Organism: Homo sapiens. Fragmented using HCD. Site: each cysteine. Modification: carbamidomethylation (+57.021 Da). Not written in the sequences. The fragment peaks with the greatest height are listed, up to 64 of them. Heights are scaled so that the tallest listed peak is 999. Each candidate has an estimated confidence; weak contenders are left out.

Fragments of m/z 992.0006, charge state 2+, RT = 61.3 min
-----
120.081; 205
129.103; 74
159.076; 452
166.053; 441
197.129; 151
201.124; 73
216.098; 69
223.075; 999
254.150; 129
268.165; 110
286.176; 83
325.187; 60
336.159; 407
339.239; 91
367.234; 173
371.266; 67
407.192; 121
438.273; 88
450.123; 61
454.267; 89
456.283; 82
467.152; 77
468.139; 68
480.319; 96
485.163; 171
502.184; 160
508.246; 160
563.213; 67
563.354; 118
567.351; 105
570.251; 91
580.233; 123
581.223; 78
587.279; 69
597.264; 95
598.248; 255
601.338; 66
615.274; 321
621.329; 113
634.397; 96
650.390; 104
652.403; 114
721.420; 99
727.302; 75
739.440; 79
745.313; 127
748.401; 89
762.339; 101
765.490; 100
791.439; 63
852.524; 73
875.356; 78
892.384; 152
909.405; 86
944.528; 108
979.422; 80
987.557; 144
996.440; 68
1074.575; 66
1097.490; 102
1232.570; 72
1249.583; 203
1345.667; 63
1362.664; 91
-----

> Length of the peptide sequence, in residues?
It contains 19 residues.

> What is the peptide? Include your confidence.
TNDGNIFFSPVGILTAIGM(ox)
Match probability: 98%

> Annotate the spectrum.
120.081: Imm-F | 159.076: y2-CH4SO | 166.053: y1 | 197.129: int PV | 216.098: b2 | 223.075: y2 | 254.150: int PVG | 268.165: int LTA-H2O | 286.176: int LTA | 336.159: y3 | 367.234: int PVGI | 407.192: y4 | 480.319: int PVGIL | 485.163: b5-NH3 | 502.184: b5 | 508.246: y5 | 587.279: a6 | 597.264: b6-H2O | 598.248: b6-NH3 | 615.274: b6 | 621.329: y6 | 745.313: b7-NH3 | 762.339: b7 | 791.439: y8 | 892.384: b8-NH3 | 909.405: b8 | 979.422: b9-NH3 | 987.557: y10 | 996.440: b9 | 1074.575: y11 | 1232.570: b12-NH3 | 1249.583: b12 | 1345.667: b13-NH3 | 1362.664: b13

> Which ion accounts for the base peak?
m/z 223.075 corresponds to y2, i.e. the last 2 residues (GM), charge 1+.

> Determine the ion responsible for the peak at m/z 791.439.
At m/z 791.439: y8, corresponding to the last 8 residues (GILTAIGM), charge 1+.